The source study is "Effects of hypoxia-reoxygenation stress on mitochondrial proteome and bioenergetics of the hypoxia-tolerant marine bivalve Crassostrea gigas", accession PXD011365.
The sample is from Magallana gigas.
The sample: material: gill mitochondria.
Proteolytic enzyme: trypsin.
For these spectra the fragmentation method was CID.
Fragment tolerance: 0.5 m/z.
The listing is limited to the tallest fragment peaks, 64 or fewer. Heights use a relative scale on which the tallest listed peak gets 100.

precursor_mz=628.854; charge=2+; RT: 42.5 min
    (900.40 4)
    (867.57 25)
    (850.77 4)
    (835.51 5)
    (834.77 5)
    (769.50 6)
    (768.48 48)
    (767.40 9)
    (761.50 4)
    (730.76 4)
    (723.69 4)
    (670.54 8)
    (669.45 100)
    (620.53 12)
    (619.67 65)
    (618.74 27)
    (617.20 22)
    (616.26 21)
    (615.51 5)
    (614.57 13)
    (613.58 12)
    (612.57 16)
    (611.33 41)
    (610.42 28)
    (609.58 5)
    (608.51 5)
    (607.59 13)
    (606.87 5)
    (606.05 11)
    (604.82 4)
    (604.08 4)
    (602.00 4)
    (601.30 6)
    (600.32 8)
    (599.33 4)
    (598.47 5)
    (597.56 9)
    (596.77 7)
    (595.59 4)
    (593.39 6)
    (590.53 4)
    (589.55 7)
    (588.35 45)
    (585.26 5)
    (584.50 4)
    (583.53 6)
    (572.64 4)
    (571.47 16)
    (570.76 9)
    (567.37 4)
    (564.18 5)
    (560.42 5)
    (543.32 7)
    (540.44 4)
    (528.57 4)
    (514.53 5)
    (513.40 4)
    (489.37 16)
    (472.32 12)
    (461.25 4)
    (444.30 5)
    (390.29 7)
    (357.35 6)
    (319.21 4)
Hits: {"FGGQVVPNTPLK": "90%"}
PTMs: none; Chemical formula: C58H93N15O16; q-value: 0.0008; Source protein: Filamin-C (CGI_10003521, K1PW06); Position in protein: 1982-1993; Organism: Magallana gigas; Observed mass: 1255.693 Da; Order not shown by the fragments: F1-Q4, P7-T9, P10-K12
Matched peaks: y3 357.35, y6 669.45, y7 768.48, y8 867.57, b4 390.29, b5 489.37, b6 588.35, b9 900.40, b5-NH3 472.32, a5 461.25, prec-H2O++ 619.67, b6 isotope 589.55, y6 isotope 670.54, y7 isotope 769.50